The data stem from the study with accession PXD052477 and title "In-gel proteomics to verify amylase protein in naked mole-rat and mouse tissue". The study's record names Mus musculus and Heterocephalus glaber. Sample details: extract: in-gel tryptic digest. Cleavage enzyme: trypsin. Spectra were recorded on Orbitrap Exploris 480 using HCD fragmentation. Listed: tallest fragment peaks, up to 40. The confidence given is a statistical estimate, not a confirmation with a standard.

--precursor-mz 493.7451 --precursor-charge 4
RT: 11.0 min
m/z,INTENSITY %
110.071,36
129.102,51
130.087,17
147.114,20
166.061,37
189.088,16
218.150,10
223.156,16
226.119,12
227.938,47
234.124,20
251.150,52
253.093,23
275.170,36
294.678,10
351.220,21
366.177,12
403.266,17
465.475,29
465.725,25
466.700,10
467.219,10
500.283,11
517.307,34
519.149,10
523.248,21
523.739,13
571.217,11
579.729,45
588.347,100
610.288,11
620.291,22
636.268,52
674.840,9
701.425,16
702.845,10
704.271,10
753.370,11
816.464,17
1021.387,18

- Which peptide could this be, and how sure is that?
  IHDTTGKDC[+57.0215]QDIANKGAK, 0.99

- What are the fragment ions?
  110.071 -> Imm-H, 129.102 -> y1-18, 130.087 -> y1-17, 147.114 -> y1, 218.150 -> y2, 223.156 -> a2, 251.150 -> b2, 253.093 -> HD internal, 275.170 -> y3, 294.678 -> y6^2, 351.220 -> y7^2, 366.177 -> b3, 403.266 -> y4, 465.475 -> y17^4, 465.725 -> y17^4 iso1, 467.219 -> b4, 500.283 -> y5-17, 517.307 -> y5, 519.149 -> DC[+57.0215]QD internal, 588.347 -> y6, 610.288 -> y11^2, 620.291 -> y17^3, 636.268 -> b11^2, 701.425 -> y7, 702.845 -> y13^2, 753.370 -> y14^2, 816.464 -> y8